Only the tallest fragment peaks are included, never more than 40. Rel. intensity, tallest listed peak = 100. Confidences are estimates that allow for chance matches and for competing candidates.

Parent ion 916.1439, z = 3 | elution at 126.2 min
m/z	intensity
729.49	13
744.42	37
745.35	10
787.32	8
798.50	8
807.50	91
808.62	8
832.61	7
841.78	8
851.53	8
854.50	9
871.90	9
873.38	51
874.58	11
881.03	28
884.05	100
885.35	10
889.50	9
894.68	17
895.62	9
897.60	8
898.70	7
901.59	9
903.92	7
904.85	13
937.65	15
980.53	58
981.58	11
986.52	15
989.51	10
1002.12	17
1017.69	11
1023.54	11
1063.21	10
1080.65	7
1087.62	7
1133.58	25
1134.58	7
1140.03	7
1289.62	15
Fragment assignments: 729.49 [y12^2], 744.42 [y6], 745.35 [y6+i], 798.50 [b14-18^2], 807.50 [b14^2], 851.53 [b7], 873.38 [y7], 874.58 [y7+i], 881.03 [b15^2], 884.05 [y15^2], 937.65 [b16^2], 980.53 [b8], 981.58 [b8+i], 986.52 [y8], 1002.12 [b17^2], 1133.58 [y9], 1134.58 [y9+i], 1289.62 [b11]
Leading candidate: [+229.1629]-LPPAAGDEPPDPNLFIEPITEER
Confidence in the match: 90%
Runners-up: -
PTMs: a TMT 6/10/11-plex tag on the N-terminus | Theoretical neutral mass: 2745.4064 Da | Precursor mass error: +1.3 ppm | Share of listed intensity explained: 72% | Bond coverage: 7 of 22 | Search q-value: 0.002 | From protein: Chromodomain-helicase-DNA-binding protein 8 (CHD8, Q9HCK8) | Location: 1860-1882 | Measured neutral mass: 2745.410 Da | Stretches of unproven order: L1-D7, P9-D11, P12-L14, P18-R23

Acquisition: The material is from Homo sapiens. Conditions of this sample: fraction: 17. Proteolysis was carried out with trypsin. MS/MS on Orbitrap Fusion Lumos, fragmentation by CID. Low-resolution MS/MS; allow 0.5 m/z on fragment masses.